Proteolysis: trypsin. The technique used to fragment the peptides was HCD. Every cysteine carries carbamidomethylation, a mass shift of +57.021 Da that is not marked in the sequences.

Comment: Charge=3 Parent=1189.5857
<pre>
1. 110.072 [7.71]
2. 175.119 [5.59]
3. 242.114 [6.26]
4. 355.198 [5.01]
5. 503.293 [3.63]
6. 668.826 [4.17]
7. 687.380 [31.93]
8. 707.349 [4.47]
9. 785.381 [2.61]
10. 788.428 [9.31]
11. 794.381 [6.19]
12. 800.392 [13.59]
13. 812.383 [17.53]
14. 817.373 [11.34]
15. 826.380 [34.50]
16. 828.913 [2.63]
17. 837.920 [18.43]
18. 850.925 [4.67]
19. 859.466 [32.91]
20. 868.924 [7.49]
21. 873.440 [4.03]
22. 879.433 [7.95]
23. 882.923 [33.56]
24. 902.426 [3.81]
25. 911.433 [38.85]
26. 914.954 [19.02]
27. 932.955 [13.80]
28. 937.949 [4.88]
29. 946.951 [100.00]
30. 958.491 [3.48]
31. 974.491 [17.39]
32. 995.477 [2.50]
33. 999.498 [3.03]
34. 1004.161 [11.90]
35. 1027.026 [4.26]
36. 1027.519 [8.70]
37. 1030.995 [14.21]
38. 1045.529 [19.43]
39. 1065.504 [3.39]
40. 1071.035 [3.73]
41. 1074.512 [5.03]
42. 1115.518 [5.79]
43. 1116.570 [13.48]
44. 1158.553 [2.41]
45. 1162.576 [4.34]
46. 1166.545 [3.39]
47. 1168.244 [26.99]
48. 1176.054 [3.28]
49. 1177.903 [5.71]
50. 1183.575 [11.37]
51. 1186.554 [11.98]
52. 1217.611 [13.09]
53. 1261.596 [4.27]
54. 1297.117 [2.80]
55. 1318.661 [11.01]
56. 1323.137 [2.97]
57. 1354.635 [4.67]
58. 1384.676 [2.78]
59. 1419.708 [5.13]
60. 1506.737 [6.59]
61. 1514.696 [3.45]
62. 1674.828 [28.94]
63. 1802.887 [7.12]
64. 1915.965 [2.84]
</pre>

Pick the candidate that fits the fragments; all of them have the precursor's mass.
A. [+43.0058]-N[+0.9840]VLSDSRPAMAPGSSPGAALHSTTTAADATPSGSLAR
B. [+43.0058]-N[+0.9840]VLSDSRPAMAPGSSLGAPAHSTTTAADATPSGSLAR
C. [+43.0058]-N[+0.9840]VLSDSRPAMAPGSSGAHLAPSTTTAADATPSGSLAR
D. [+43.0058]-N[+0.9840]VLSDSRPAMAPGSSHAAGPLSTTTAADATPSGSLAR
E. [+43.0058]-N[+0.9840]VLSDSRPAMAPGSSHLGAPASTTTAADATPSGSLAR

Answer: E

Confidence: firm
Fragment matches: 175.119: y1 +R, 503.293: y5, 687.380: y7 +PS, 788.428: y8 +T, 859.466: y9 +A, 974.491: y10 +D, 1045.529: y11 +A, 1116.570: y12 +A, 1217.611: y13 +T, 1318.661: y14 +T, 1419.708: y15 +T, 1506.737: y16 +S, 1674.828: y18 +PA, 837.920: y18(2+), 873.440: y19(2+) +A, 1802.887: y20 +G, 1915.965: y21 +L, 958.491: y21(2+), 1027.026: y22(2+) +H, 1115.518: b10, 1186.554: b11 +A, 1514.696: b15, 826.380: b16(2+) +H, 882.923: b17(2+) +L, 911.433: b18(2+) +G, 946.951: b19(2+) +A, 995.477: b20(2+) +P, 1030.995: b21(2+) +A, 1074.512: b22(2+) +S, 1261.596: b26(2+), 1297.117: b27(2+) +A, 1354.635: b28(2+) +D, 1027.519: y11-H2O, 828.913: y18-H2O(2+), 817.373: b16-H2O(2+), 902.426: b18-H2O(2+), 937.949: b19-H2O(2+), 1065.504: b22-H2O(2+), 1166.545: b24-H2O(2+), 1158.553: a11, 1183.575: precursor-H2O(3+), 242.114: PGS internal, 110.072: Imm-H